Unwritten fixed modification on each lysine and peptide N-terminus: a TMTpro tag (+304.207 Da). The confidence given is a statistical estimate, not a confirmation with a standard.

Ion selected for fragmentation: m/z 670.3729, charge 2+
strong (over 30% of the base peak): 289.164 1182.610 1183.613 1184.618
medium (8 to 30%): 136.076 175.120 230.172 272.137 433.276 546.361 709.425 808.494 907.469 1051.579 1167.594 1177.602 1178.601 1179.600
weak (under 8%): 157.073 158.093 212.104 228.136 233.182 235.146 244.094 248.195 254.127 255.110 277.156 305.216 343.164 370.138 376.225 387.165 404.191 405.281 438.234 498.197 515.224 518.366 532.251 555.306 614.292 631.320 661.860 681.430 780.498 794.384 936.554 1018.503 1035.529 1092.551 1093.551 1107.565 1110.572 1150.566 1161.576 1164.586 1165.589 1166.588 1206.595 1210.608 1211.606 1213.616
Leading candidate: QLYVQDNR
Confidence in the match: secure
Runners-up: none found
Modified residues: only the fixed ones | Elemental formula: C52[13C]7H95N15[15N]2O18 | Calculated monoisotopic mass: 1338.7217 Da | Intensity explained: 51% | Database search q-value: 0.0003 | Protein: Dedicator of cytokinesis protein 1 (Dock1, Q8BUR4) | Protein positions: 105-112 | Residues the ladder does not order: none
Peak assignments: y2 289.164, b3 709.425, b1 433.276, y2-NH3 272.137, b2 546.361, y1 175.120, b4 808.494, y7 907.469, b6 1051.579, imm(Y) 136.076, y6 794.384, cleaved tag 305.216, y4-NH3 515.224, a1 405.281, y4 532.251, y3 404.191, y5 631.320, y1-NH3 158.093, a3 681.430, a2 518.366, y3-NH3 387.165, int QD 244.094, a4 780.498, b5 936.554, int VQ 228.136, int LY 277.156, precursor-NH3++ 661.860, int VQD 343.164, int LYV 376.225, y5-NH3 614.292

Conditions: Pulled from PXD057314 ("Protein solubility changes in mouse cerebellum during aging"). Organism(s): Mus musculus. The study examines how protein solubility in mouse cerebellum changes with age, profiling soluble and insoluble (insolubilome) tissue fractions. Samples were pooled in one 18-plex TMT set, and each run is one basic pH reverse phase fraction of that pooled mix. Recorded for this sample: run type: fraction series; material: cerebellum; fraction: 64. Digest: trypsin. How were the spectra acquired? On Orbitrap Exploris 480, using HCD.